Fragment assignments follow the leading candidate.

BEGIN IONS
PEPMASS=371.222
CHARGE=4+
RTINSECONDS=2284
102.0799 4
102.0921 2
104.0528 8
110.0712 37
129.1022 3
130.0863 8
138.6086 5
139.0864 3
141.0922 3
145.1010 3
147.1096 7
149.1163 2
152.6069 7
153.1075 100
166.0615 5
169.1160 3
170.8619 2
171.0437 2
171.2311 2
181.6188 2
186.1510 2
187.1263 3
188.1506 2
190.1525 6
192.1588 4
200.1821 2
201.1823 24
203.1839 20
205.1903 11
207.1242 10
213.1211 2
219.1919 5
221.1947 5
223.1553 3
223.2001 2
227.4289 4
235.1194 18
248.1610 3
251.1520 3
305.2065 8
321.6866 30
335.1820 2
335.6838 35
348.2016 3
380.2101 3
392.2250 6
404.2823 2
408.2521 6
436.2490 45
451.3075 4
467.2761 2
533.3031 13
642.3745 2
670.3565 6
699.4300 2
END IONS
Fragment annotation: 104.0528: Imm-M, 110.0712: Imm-H, 335.6838: b3^2, 348.2016: PHL internal, 392.2250: b4^2, 408.2521: a1, 436.2490: b1, 533.3031: b2, 670.3565: b3, 699.4300: y3
Shortlist:
- [iTRAQ8plex]-MPHLFTK[iTRAQ8plex], fair, 80%
- other, speculative, 20%
Observed mass: 1480.859 Da

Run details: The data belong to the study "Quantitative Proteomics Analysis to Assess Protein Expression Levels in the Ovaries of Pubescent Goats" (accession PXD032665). Biological source: Capra hircus. Protein digestion was performed with trypsin. The peptides were measured on Q Exactive HF.